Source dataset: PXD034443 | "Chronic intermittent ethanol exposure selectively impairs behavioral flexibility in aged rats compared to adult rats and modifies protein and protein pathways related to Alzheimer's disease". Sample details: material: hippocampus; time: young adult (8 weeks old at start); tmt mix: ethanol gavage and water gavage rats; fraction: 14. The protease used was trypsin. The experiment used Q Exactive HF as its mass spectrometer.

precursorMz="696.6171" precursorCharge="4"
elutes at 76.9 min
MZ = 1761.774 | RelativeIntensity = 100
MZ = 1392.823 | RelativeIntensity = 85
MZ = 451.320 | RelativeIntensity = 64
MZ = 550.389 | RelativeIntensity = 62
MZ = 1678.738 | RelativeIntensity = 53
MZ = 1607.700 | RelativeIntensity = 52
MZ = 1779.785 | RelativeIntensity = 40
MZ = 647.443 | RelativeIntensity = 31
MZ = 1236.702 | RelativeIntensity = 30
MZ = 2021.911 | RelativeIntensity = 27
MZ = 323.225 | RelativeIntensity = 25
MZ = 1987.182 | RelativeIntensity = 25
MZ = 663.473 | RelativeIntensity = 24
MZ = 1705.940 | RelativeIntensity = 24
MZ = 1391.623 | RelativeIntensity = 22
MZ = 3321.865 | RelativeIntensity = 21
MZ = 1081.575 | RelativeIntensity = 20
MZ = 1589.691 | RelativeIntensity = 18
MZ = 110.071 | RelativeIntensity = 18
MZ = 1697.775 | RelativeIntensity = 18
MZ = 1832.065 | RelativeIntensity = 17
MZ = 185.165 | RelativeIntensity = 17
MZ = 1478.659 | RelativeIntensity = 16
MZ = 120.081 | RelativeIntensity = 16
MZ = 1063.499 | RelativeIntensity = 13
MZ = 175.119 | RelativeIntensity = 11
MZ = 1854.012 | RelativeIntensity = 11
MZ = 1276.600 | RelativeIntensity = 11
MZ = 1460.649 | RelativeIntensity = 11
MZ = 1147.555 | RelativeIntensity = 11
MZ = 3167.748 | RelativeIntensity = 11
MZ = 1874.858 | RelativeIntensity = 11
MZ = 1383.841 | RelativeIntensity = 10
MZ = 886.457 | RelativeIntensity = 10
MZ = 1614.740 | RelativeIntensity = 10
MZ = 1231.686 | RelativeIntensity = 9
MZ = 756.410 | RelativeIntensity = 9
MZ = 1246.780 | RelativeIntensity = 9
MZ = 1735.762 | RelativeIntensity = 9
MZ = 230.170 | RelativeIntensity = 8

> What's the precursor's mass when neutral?
2782.439 Da [(m/z − 1.00728) × 4].

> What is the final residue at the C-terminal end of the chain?
The residue is lysine (K).

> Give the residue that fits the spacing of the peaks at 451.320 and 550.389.
Between the peaks lies a gap of 99.069, matching valine (V), for which the residue mass is 99.068.

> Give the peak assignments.
1761.774	b(13)-H2O
1392.823	y(10)
451.320	y(1)
550.389	y(2)
1678.738	b(12)
1607.700	b(11)
1779.785	b(13)
2021.911	b(15)
663.473	y(3)
1391.623	b(9)
1589.691	b(11)-H2O
110.071	Imm-H
1478.659	b(10)
1276.600	b(8)
1460.649	b(10)-H2O
1147.555	b(7)
1874.858	b(14)-H2O
1614.740	b(12)-CH4SO

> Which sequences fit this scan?
[+304.2071]-C[+57.0215]EVM[+15.9949]HGIEDSEATLEVIVK[+304.2071] [secure]